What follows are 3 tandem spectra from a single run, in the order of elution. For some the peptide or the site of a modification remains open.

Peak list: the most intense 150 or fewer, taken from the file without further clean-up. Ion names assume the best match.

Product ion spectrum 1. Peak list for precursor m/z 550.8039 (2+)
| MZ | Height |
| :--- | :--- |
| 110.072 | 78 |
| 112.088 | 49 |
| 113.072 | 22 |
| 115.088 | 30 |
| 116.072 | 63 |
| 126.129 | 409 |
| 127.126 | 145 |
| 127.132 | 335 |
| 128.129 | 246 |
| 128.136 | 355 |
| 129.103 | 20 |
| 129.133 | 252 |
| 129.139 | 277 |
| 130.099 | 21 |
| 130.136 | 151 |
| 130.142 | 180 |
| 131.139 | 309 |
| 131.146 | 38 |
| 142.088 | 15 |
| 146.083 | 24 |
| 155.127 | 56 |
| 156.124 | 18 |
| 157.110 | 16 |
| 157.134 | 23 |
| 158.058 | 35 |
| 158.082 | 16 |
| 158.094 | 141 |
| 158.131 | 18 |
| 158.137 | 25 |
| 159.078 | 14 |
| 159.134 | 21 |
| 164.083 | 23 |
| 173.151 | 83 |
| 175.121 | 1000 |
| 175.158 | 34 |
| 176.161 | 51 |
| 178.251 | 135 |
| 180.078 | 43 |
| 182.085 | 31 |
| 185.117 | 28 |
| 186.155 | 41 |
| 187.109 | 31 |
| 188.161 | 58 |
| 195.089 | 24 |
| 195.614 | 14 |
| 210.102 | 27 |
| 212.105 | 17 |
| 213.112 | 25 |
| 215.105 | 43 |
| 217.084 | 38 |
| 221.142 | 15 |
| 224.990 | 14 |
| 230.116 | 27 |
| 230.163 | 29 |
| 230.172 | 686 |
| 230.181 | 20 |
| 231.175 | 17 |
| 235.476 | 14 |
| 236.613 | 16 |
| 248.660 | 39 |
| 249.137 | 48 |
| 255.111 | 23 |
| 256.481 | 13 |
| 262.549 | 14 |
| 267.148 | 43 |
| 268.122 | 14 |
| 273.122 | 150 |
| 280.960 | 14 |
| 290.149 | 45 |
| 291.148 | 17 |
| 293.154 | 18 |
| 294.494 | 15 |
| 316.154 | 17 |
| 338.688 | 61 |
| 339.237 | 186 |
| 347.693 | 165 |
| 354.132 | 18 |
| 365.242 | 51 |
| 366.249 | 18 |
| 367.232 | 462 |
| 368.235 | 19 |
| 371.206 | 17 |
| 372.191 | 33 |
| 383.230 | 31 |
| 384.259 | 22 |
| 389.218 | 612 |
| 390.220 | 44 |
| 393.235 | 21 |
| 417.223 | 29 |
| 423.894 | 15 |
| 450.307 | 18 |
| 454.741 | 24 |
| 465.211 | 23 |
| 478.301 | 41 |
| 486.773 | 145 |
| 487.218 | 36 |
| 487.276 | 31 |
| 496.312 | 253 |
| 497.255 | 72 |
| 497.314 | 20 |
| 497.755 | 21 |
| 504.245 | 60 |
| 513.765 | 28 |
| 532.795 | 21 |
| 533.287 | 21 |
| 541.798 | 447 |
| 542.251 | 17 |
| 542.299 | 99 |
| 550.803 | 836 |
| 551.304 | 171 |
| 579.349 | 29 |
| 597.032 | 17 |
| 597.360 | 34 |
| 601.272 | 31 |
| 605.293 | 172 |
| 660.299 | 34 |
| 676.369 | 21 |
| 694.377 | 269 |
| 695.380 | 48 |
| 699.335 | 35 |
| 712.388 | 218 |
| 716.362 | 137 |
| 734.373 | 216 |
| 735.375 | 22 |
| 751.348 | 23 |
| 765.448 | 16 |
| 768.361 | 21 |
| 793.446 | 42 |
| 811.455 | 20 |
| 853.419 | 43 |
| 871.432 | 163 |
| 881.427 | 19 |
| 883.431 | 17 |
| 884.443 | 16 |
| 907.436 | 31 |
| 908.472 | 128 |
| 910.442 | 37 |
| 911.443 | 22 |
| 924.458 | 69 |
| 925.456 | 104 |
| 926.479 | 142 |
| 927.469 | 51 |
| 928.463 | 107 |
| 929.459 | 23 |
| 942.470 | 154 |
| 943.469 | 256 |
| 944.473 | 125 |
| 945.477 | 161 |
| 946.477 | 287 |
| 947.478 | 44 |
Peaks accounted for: no assignments
Peptide: unassigned

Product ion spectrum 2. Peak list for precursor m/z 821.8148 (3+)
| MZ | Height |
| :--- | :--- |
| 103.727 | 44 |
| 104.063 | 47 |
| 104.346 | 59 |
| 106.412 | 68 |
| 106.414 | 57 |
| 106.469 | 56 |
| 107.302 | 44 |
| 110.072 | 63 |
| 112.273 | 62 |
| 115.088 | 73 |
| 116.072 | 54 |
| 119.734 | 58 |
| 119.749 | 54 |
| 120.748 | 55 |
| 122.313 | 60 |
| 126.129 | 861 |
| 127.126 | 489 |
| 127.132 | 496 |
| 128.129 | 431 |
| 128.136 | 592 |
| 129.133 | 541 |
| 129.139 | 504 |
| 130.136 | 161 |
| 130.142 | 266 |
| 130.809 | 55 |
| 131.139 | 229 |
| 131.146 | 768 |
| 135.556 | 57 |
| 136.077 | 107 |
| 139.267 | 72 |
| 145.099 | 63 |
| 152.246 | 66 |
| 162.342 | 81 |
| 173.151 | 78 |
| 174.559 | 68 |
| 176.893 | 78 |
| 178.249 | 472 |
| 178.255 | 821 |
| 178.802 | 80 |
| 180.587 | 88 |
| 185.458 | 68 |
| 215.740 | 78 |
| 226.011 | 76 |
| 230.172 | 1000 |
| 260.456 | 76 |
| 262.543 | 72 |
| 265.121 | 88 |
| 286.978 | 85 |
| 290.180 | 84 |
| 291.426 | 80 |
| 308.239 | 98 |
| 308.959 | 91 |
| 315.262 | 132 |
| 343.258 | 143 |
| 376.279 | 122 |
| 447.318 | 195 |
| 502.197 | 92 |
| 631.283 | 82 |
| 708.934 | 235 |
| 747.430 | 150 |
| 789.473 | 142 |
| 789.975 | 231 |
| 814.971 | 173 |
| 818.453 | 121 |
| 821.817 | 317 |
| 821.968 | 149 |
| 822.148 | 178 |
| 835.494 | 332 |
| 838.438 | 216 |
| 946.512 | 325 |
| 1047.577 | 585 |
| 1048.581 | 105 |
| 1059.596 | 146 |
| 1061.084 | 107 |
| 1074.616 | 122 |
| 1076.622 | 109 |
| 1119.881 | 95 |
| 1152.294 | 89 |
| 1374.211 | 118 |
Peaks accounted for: cleaved tag = 230.17, reporter = 126.13, reporter = 131.15, reporter = 128.14, y7 = 1047.58, reporter = 129.13, reporter = 129.14, reporter = 127.13, reporter = 127.13, reporter = 128.13, y5 = 835.49, b7 = 946.51, precursor 3+ = 821.82, reporter = 130.14, b9 2+ = 708.93, reporter = 131.14, y2 = 447.32, precursor 3+ isotope = 822.15, b11 2+ = 814.97, reporter = 130.14, y4-NH3 = 747.43, b8 = 1059.60, b1 = 343.26, a1 = 315.26, y1 = 376.28, b6 = 818.45, y15 2+ = 1061.08, y7 isotope = 1048.58, PDAW[+31.9898] internal = 502.20
Peptide: [+229.1629]-ITASSEQLK[+229.1629]PDAW[+31.9898]VAK[+229.1629]
Match confidence: 0.85
Matched intensity: 65% | Bonds covered: 8 of 15 | Residues whose order the peaks leave open: T2-E6, P10-D11, A12-V14

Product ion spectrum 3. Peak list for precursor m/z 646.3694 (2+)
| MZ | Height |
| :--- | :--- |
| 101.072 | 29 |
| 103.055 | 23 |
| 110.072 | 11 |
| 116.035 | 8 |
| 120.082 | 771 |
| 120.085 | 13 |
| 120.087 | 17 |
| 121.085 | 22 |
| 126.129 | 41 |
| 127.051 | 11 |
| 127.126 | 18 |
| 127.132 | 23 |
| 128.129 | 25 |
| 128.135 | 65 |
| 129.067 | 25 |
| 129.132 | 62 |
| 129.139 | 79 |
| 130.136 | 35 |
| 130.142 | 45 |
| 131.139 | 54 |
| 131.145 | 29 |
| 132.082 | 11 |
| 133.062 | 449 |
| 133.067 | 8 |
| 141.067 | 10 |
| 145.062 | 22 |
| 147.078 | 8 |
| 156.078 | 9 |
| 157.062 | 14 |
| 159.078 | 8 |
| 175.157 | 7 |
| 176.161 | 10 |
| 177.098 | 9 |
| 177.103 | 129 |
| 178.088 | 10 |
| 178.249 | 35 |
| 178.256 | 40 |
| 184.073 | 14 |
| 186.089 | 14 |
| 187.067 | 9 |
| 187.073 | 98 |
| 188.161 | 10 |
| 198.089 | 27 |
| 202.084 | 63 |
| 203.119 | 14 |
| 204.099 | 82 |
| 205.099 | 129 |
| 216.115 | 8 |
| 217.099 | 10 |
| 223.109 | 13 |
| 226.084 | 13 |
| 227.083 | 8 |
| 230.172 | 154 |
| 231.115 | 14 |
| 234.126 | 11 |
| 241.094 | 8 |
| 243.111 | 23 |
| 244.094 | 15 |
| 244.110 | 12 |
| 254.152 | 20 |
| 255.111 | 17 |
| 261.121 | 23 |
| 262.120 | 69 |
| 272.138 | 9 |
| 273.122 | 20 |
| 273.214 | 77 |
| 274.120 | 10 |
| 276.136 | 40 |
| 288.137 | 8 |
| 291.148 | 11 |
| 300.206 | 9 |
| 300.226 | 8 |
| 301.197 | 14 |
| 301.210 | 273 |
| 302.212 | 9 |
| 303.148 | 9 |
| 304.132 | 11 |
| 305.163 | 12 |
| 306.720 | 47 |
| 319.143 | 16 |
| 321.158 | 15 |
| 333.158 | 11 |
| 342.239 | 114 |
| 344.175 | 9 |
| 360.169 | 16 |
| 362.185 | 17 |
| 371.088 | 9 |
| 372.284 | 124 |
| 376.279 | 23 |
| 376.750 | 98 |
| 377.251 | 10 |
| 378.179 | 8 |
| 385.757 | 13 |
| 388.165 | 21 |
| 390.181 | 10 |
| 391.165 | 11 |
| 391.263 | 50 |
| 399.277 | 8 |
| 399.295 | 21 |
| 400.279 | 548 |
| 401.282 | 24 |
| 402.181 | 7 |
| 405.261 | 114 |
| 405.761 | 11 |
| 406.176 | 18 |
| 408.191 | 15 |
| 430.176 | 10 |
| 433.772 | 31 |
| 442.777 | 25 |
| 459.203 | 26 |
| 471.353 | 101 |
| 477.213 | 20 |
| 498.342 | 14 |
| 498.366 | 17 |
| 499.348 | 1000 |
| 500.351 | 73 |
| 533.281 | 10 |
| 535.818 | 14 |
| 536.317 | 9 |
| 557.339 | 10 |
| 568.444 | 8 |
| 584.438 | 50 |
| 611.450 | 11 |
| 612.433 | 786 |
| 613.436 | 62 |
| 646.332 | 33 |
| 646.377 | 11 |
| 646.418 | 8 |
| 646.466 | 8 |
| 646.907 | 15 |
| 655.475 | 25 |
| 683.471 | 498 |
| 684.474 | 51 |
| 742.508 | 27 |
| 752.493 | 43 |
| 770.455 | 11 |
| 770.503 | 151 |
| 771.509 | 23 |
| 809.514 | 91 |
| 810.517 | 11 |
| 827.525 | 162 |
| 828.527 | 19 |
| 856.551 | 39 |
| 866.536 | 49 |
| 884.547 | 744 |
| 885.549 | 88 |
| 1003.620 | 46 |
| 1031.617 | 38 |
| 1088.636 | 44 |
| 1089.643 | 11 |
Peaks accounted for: b3 = 499.35, b4 = 612.43, Imm-F = 120.08, b8 = 884.55, b2 = 400.28, b5 = 683.47, y1 = 133.06, b1 = 301.21, b7 = 827.53, cleaved tag = 230.17, b6 = 770.50, GF-CO internal = 177.10, GF internal = 205.10, a2 = 372.28, a3 = 471.35, y2-NH3 = 187.07, b7-H2O = 809.51, b8 isotope = 885.55, y2 = 204.10, reporter = 129.14, a1 = 273.21, b3 isotope = 500.35, GGF internal = 262.12, reporter = 128.14, SGG internal = 202.08, reporter = 129.13, b4 isotope = 613.44, reporter = 131.14, b5 isotope = 684.47, a4 = 584.44, b8-H2O = 866.54, a9 = 1003.62, reporter = 130.14, b10 = 1088.64, b6-H2O = 752.49, reporter = 126.13, FGA internal = 276.14, a8 = 856.55, b9 = 1031.62, reporter = 130.14, reporter = 131.15, GA-CO internal = 101.07, a6 = 742.51, reporter = 128.13, a5 = 655.48, GA internal = 129.07, b2 isotope = 401.28, b6 isotope = 771.51, y3 = 261.12, reporter = 127.13, y3-H2O = 243.11, SG internal = 145.06, Imm-F isotope = 121.09, ASGG internal = 273.12, b7 isotope = 828.53, reporter = 127.13, GGFG internal = 319.14, y3-NH3 = 244.09, y4 = 408.19, SGG-H2O internal = 184.07, y2-H2O = 186.09, GFGA internal = 333.16, b10 isotope = 1089.64, b7-H2O isotope = 810.52, y4-NH3 = 391.17, SG-H2O internal = 127.05, y4-H2O = 390.18, AS-H2O internal = 141.07, b1 isotope = 302.21, AS internal = 159.08, y1-NH3 = 116.04
Peptide: [+229.1629]-AVVIASGGFGAN
Match confidence: 0.99
Matched intensity: 85% | Bonds covered: 11 of 11 | Residues whose order the peaks leave open: none

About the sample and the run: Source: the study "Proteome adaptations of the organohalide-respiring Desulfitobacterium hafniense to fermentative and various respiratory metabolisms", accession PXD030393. Origin (species): Desulfitobacterium hafniense DCB-2. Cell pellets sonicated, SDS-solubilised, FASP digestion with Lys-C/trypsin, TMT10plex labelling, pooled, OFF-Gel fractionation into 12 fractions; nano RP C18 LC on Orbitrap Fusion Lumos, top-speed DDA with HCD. Conditions of this sample: strain: DCB-2; material: cells; extract: OFF-Gel peptide fraction; fraction: 04. Digestion enzyme: trypsin. Acquired on Orbitrap Fusion Lumos with HCD.